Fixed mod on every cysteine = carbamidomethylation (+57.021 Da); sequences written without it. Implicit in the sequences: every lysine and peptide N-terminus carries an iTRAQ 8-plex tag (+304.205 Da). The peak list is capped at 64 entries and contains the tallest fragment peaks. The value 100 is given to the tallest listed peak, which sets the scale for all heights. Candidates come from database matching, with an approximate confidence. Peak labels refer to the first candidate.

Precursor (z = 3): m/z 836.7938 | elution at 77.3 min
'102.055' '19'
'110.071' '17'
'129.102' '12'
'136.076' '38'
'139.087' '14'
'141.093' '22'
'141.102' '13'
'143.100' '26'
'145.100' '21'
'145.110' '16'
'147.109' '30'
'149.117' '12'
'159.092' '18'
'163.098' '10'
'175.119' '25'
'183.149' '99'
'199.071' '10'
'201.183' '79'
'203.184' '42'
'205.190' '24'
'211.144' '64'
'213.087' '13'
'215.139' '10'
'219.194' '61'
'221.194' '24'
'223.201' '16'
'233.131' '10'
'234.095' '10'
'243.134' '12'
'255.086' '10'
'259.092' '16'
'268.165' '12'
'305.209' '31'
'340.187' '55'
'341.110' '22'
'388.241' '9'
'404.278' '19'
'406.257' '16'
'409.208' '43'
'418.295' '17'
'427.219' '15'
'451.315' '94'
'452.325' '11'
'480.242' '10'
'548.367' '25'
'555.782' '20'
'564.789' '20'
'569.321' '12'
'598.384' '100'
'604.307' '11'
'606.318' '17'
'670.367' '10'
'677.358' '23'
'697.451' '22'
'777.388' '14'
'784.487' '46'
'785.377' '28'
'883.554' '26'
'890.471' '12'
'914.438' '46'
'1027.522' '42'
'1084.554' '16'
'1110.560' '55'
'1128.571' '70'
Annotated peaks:
m/z 451.315: y1
m/z 598.384: y2
m/z 697.451: y3
m/z 784.487: y4
m/z 883.554: y5
m/z 406.257: b1
m/z 569.321: b2
m/z 670.367: b3
m/z 914.438: b5
m/z 1027.522: b6
m/z 1128.571: b7
m/z 1110.560: b7-H2O
m/z 340.187: internal PIE
m/z 427.219: internal PIES
m/z 102.055: immonium E
m/z 136.076: immonium Y
m/z 305.209: tag ion
Call: TYTDELTPIESAVSVFK 99%
Mods: only the fixed ones | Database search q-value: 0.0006 | Protein: NADH dehydrogenase [ubiquinone] iron-sulfur protein 3, mitochondrial (NDUFS3, O75489) | Measured neutral mass: 2507.360 Da | Stretches of unproven order: D4-E5, P8-A12

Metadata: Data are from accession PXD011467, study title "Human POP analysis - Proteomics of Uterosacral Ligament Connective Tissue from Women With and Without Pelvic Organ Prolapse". The specimen is from Homo sapiens. Sample details: material: uterosacral ligament connective tissue. The protease used was trypsin. Spectra from Q Exactive.